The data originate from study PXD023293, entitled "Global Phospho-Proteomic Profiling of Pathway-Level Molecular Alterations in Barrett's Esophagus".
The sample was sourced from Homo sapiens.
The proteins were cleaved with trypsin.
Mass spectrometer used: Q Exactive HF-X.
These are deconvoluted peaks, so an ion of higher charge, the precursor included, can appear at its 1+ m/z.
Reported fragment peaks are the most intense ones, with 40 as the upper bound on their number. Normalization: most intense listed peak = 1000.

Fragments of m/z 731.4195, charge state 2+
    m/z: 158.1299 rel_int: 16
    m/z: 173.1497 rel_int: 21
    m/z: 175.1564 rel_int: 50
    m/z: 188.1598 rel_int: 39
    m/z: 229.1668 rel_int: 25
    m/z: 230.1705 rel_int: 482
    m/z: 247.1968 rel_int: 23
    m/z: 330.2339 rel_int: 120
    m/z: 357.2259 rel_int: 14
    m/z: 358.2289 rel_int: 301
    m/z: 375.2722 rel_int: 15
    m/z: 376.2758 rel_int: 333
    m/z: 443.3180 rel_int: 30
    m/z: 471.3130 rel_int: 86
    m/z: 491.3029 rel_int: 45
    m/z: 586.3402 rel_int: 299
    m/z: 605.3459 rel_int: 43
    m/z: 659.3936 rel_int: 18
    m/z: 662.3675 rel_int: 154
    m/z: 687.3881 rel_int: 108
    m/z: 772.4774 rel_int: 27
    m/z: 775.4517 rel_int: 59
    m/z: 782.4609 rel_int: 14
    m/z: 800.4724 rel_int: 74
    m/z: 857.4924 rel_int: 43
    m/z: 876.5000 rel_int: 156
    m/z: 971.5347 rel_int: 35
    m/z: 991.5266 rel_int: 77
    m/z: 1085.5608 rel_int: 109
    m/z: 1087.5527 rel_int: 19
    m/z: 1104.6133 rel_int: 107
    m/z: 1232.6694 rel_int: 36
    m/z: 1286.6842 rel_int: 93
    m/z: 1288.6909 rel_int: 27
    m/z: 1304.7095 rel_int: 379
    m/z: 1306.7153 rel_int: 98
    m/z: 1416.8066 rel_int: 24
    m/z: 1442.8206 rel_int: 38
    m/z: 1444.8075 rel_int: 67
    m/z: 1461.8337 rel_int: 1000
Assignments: {"376.28": "y1", "491.30": "y2", "605.35": "y3", "662.37": "y4", "775.45": "y5", "876.50": "y6", "991.53": "y7", "1104.61": "y8", "358.23": "b1", "471.31": "b2", "586.34": "b3", "687.39": "b4", "800.47": "b5", "857.49": "b6", "971.53": "b7", "782.46": "b5-H2O", "330.23": "a1", "443.32": "a2", "659.39": "a4", "772.48": "a5", "1461.83": "precursor", "230.17": "cleaved tag"}
Plausible peptides:
1. [TMT6plex]-QLDTLGNDK[TMT6plex] - 99%
Precursor error: +0.3 ppm
Cleavages seen: 8 of 8
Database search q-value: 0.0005
Protein: Keratin, type II cytoskeletal 4 (KRT4, P19013)
Position in protein: 198-206
Residues the ladder does not order: none